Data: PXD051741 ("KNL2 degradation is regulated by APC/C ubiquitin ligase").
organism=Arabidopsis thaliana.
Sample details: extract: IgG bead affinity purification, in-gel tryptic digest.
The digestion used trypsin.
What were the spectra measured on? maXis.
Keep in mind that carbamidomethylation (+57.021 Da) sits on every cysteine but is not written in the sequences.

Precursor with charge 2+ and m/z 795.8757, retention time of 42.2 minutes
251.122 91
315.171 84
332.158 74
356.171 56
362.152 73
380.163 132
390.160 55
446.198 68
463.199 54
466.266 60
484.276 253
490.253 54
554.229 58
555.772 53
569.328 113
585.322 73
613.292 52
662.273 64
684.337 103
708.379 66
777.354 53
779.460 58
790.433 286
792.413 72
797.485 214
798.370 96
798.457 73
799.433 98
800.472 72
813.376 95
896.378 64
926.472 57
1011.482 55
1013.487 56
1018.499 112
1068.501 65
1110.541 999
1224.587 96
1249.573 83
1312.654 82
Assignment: MFTTPSLEASYSTR
Match probability: 99%
Chemical formula: C69H107N17O24S
Explained intensity: 42%
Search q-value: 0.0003
Organism: Arabidopsis thaliana
Peak identities: 613.29 -> y5, 684.34 -> y6, 813.38 -> y7, 926.47 -> y8, 1013.49 -> y9, 1110.54 -> y10, 555.77 -> y10++, 1312.65 -> y12, 380.16 -> b3, 362.15 -> b3-H2O, 463.20 -> b4-H2O, 251.12 -> a2